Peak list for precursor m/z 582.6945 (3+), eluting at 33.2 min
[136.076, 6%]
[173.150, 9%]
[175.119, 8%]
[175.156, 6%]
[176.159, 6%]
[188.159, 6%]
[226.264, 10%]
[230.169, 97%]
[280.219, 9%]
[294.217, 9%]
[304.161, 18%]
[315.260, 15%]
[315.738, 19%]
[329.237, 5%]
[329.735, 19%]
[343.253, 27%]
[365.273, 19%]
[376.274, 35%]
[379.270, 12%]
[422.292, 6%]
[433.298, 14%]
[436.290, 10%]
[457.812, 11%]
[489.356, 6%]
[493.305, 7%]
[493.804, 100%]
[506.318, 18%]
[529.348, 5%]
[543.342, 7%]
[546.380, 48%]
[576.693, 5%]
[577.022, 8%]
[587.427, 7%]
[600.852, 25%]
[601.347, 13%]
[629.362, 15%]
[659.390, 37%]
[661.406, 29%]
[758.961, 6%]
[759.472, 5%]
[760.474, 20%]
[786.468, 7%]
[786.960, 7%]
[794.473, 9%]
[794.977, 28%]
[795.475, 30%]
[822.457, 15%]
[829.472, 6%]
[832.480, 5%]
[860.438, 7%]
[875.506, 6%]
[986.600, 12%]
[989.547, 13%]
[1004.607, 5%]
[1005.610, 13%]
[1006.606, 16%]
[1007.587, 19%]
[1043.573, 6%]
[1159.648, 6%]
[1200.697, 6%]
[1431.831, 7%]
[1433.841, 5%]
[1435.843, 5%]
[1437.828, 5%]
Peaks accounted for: cleaved tag (230.169); b1 2+ (294.217); b2 2+ (329.735); y1 (376.274); b3 2+ (379.270); b4 2+ (436.290); y2 (489.356); b5 2+ (493.804); y3-NH3 (529.348); b6 2+ (543.342); y3 (546.380); prec-H2O 3+ (576.693); prec-NH3 3+ (577.022); b1 (587.427); b7 2+ (600.852); b8 2+ (629.362); y4 (661.406); y5 (760.474); y6 (875.506); b5 (986.600); y7 (989.547); y9 (1159.648); b7 (1200.697)
Top hit: [TMT6plex]-K[TMT6plex]AVNDVN[Deamidated]GLK[TMT6plex]
ID confidence: very strong
Mods: a TMT 6/10/11-plex tag on the N-terminus, a TMT 6/10/11-plex tag on K1, deamidation on N7 and a TMT 6/10/11-plex tag on K10
Precursor error: -2.2 ppm
Intensity explained: 51%
Bond coverage: 9 of 9
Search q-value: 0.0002
Observed mass: 1745.062 Da
Residues the ladder does not order: none

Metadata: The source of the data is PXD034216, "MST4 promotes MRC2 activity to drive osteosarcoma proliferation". The analysed material came from Homo sapiens. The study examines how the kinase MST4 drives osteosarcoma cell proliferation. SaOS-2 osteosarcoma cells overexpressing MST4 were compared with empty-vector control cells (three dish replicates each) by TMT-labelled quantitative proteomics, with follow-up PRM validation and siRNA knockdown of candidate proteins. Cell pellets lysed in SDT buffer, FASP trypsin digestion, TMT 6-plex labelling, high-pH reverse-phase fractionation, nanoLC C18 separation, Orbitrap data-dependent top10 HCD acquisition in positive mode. The sample: strain: SaOS-2; material: osteosarcoma cells; tmt mix: MST4 overexpression and empty vector control, three replicates each. Protease used: trypsin. Fragmentation was carried out by HCD, with Orbitrap Fusion as the instrument.